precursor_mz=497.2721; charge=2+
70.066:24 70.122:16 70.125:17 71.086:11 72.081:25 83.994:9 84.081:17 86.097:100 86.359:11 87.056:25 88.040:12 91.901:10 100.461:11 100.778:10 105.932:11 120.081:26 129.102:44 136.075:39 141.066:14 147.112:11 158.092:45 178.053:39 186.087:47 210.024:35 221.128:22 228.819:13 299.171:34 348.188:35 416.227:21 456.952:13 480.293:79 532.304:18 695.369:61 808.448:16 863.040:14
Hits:
#1 NALYAINSK (very high)
Modified residues: none | Molecular formula: C44H72N12O14 | Theoretical neutral mass: 992.5291 Da | Explained intensity: 52% | Bonds covered: 5 of 8 | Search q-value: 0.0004 | Protein match: Uncharacterized protein (SAMN05444388_102506, A0A1M5JFT4) | Organism: Flavobacterium johnsoniae | Precursor neutral mass: 992.530 Da
Annotated peaks: 86.097 Imm-L/I | 695.369 y6 | 186.087 b2 | 158.092 a2 | 129.102 y1-H2O | 136.075 Imm-Y | 348.188 y3 | 299.171 b3 | 87.056 a1 | 532.304 y5 | 84.081 Imm-K-NH3 | 808.448 y7 | 147.112 y1

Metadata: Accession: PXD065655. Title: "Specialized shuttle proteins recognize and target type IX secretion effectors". The sample derives from Flavobacterium johnsoniae. Recorded for this sample: strain: CJ1827 (streptomycin-resistant derivative of ATCC 17061); material: cell lysate; medium: Casitone Yeast Extract (CYE); extract: anti-GFP co-immunoprecipitation after DSSO cross-linking. The protease here was trypsin. The instrument used was Q Exactive Plus. Fragment m/z values are singly charged equivalents where a charge could be assigned, and as recorded otherwise.